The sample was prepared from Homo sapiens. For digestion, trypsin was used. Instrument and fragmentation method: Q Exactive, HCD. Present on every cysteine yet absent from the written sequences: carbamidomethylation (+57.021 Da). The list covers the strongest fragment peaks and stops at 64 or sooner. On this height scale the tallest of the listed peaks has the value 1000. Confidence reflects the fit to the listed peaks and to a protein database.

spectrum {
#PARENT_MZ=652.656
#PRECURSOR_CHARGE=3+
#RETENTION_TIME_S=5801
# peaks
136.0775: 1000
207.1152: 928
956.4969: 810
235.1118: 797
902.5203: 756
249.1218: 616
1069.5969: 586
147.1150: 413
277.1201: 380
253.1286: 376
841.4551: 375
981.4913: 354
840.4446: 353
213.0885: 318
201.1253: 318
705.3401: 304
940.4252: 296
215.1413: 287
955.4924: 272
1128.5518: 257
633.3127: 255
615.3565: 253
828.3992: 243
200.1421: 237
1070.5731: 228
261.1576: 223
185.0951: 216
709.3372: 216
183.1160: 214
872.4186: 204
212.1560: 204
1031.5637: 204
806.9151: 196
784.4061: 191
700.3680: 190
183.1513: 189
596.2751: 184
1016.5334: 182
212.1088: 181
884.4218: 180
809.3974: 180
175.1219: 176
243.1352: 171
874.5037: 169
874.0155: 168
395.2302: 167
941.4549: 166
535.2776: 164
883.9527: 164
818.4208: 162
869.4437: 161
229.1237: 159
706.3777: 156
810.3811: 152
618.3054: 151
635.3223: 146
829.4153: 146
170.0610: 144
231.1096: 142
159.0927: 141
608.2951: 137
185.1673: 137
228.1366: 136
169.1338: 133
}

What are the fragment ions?
y(1): 147.1150
y(3): 395.2302
y(7): 809.3974
y(9): 981.4913
y(10): 1128.5518
y(11)(2+): 633.3127
y(14)(2+): 806.9151
y(15)(2+): 872.4186
b(2): 213.0885
a(2): 185.0951
Y immonium: 136.0775

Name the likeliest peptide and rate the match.
DPMAYIHFTAEGEVTFK, 99%

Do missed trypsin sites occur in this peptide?
Zero missed sites.